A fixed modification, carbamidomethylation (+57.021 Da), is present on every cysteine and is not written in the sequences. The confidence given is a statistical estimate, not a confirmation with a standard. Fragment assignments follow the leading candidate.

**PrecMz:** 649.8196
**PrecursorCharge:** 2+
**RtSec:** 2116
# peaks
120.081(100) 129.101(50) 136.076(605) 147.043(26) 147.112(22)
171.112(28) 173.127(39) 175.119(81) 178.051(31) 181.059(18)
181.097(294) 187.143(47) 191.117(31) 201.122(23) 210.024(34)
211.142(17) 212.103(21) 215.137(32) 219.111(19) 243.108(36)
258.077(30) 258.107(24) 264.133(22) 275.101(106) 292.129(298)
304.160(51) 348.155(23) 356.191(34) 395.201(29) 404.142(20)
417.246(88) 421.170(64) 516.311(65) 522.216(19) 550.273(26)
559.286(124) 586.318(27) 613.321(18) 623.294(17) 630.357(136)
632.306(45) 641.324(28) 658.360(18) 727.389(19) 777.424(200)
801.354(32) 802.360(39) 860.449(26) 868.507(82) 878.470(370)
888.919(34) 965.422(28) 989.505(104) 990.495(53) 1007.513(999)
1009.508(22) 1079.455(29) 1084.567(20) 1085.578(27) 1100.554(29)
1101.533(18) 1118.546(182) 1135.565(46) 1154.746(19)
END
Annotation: 120.081 -> F immonium, 136.076 -> Y immonium, 175.119 -> y1, 258.107 -> int QE, 264.133 -> a2, 275.101 -> b2-NH3, 292.129 -> b2, 304.160 -> y2, 404.142 -> b3-NH3, 417.246 -> y3, 421.170 -> b3, 516.311 -> y4, 522.216 -> b4, 559.286 -> y9-H2O 2+, 613.321 -> y5-NH3, 630.357 -> y5, 777.424 -> y6, 860.449 -> y7-H2O, 878.470 -> y7, 989.505 -> y8-H2O, 990.495 -> y8-NH3, 1007.513 -> y8, 1118.546 -> y9-NH3, 1135.565 -> y9
Peptide: YQETFNVIER [high]
Modified residues: none
Chemical formula: C58H87N15O19
Share of listed intensity explained: 72%
Backbone bonds with an ion: 9 of 9
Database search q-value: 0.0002
Order not fixed by the main ion series: none

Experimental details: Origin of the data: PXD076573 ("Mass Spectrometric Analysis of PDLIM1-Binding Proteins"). The analysed material came from Homo sapiens. The study identifies proteins that interact with PDLIM1 in the HTR8/SVneo human trophoblast cell line. Lysates were immunoprecipitated with a PDLIM1 antibody or a species-matched control IgG, and the bound proteins were identified by LC-MS/MS. Sample conditions: strain: HTR8/SVneo; material: cell lysate; extract: immunoprecipitation (protein A/G beads), SDS-PAGE. enzyme=trypsin. Fragmentation by HCD; spectra measured on LTQ Orbitrap Elite.